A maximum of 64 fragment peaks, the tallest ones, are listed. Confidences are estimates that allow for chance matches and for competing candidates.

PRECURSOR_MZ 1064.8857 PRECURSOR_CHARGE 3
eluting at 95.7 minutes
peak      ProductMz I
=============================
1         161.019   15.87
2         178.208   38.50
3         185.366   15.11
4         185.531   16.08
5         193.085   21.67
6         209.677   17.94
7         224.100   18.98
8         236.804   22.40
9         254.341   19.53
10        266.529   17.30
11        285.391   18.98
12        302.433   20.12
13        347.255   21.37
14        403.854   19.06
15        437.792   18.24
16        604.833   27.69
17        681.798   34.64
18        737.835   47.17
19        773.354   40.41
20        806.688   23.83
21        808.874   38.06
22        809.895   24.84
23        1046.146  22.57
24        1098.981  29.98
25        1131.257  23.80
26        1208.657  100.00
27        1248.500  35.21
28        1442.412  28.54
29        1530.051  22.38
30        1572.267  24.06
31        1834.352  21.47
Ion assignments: y(11) 1208.657, y(11)²⁺ 604.833, b(12) 1248.500
Suggested sequence: LVDC(cam)DGSSEAVDLLAALLAAPGIQEPEIAVR
ID confidence: 60%
Neutral mass: 3191.635 Da

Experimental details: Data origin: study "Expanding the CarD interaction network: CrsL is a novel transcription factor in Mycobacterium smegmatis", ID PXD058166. organism=Mycolicibacterium smegmatis. Sample conditions: material: cells; genotype: ApeB-FLAG; treatment: anhydrotetracycline induction; dose: 10 ng/mL anhydrotetracycline; time: stationary phase (24 h); medium: Middlebrook 7H9 with 0.2% glycerol and 0.05% Tween 80; extract: anti-FLAG immunoprecipitation eluate. Digestion protease: trypsin. The instrument was Orbitrap Fusion Lumos, and the fragmentation method was HCD.